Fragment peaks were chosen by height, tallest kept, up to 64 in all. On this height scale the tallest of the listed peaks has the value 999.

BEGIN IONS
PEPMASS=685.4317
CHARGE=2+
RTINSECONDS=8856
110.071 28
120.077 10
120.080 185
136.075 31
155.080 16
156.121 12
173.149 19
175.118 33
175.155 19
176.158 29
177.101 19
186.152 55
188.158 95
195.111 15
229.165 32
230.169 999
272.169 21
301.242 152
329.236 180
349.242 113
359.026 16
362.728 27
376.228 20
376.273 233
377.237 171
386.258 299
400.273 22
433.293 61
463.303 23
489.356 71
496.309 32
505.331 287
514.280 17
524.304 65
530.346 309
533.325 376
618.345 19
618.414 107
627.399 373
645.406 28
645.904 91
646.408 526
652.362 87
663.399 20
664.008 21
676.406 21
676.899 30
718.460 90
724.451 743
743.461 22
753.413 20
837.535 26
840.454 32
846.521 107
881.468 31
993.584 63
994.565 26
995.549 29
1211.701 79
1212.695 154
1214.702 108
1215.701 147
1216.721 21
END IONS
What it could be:
  (+229.16)-VGFLPPPGK(+229.16) - 99%
Modified residues: a TMT 6/10/11-plex tag on the N-terminus and a TMT 6/10/11-plex tag on K9; Formula: C61[13C]8H110N12[15N]2O14; Calculated mass: 1368.8535 Da; Error: -3.4 ppm; Explained intensity: 69%; Bond coverage: 8 of 8; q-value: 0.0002; Observed mass: 1368.849 Da; Stretches of unproven order: none
Peak assignments: 230.169 intact tag, 724.451 y5, 646.408 b4, 533.325 b3, 627.399 y4, 530.346 y3, 386.258 b2, 505.331 a3, 376.273 y1, 120.080 imm. F, 329.236 b1, 301.242 a1, 618.414 a4, 433.293 y2, 362.728 y5++, 837.535 y6, 743.461 b5, 155.080 internal PG, 195.111 internal PP
Likely co-fragmented peptide: (+229.16)-FFQTQIK(+229.16), charge 2, m/z 685.41; its peaks: 489.356 y2, 524.304 b2, 652.362 b3, 718.460 y4, 753.413 b4, 846.521 y5, 881.468 b5, 993.584 y6

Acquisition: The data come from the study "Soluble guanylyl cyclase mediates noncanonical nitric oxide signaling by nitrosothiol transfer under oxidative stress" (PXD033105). Species in the dataset: Mus musculus and Rattus norvegicus. The study asks how soluble guanylyl cyclase (GC1) alpha subunit transfers nitrosothiols to other proteins (transnitrosation) under oxidative stress, including to oxidized thioredoxin 1 and RhoA. Cysteine S-nitrosation targets were identified by TMT-labelled quantitative proteomics with biotin-switch enrichment of modified peptides. Digestion was done with trypsin. Measurements were performed with Q Exactive HF as the instrument.